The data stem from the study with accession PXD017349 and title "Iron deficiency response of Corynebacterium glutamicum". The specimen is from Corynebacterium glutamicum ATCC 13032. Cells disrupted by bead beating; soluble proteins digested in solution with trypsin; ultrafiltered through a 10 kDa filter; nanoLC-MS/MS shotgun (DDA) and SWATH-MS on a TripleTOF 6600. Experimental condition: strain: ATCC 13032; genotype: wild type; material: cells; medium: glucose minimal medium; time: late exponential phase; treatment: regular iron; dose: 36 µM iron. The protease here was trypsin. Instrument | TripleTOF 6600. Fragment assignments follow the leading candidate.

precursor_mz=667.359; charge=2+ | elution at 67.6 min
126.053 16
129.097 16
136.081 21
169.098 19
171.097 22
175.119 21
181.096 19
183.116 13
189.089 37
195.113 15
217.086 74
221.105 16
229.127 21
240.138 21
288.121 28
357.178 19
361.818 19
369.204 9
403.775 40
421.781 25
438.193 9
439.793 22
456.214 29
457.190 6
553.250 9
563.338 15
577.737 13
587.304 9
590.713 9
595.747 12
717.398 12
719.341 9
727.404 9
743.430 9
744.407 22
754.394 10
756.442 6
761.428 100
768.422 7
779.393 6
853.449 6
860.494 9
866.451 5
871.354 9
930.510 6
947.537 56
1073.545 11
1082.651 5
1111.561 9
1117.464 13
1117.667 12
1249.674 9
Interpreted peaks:
* 175.12 = y1
* 563.34 = y5
* 761.43 = y7
* 860.49 = y8
* 947.54 = y9
* 217.09 = b2
* 288.12 = b3
* 229.13 = y2-17
* 743.43 = y7-18
* 744.41 = y7-17
* 930.51 = y9-17
* 456.21 = b5-18
* 866.45 = b9-18
* 189.09 = a2
Rank 1: SEAVSVPTLGFAR
Assignment confidence: secure, 99%
Calculated mass: 1332.7038 Da
Protein match: PTS lactose transporter subunit IIC (cgR_1766, A0AB72VBQ3)
Location: 69-81